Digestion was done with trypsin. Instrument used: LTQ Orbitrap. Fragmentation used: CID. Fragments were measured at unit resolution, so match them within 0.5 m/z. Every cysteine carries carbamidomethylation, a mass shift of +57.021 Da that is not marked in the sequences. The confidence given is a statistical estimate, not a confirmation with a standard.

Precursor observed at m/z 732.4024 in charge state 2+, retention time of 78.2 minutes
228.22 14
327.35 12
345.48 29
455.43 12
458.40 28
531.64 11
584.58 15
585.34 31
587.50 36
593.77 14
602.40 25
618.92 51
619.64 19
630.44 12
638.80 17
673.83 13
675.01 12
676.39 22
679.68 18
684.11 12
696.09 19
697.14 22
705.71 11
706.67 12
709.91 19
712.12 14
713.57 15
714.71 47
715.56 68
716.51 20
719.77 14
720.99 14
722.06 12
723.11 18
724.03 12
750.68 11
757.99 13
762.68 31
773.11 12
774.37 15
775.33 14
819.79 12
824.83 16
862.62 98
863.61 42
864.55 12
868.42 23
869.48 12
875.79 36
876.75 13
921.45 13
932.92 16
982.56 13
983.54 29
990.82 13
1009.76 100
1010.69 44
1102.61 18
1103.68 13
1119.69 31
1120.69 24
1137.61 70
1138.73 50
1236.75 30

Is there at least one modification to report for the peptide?
No reportable modification.

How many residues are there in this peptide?
It has 12 residues.

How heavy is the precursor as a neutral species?
With 1.00728 as the proton mass, (m/z − 1.00728) × 2 = 1462.790 Da.

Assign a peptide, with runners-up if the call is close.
{"LNVQFFQELGLR": 0.99}

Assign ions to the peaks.
228.22 → b2
327.35 → b3
345.48 → y3
455.43 → b4
458.40 → y4
585.34 → b5-NH3
587.50 → y5
602.40 → b5
618.92 → y10 2+
715.56 → y6
716.51 → y6 isotope
862.62 → y7
863.61 → y7 isotope
1009.76 → y8
1010.69 → y8 isotope
1102.61 → b9-NH3
1103.68 → b9-NH3 isotope
1119.69 → b9
1137.61 → y9
1138.73 → y9 isotope
1236.75 → y10

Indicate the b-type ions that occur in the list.
b2, b3, b4, b5 and b9.

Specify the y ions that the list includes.
y3, y4, y5, y6, y7, y8, y9 and y10.

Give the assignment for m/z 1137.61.
The peak at m/z 1137.61 is the ion y9, which here means the last 9 residues (QFFQELGLR), charge 1+.

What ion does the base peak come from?
It is y8 at m/z 1009.76: the last 8 residues (FFQELGLR), charge 1+.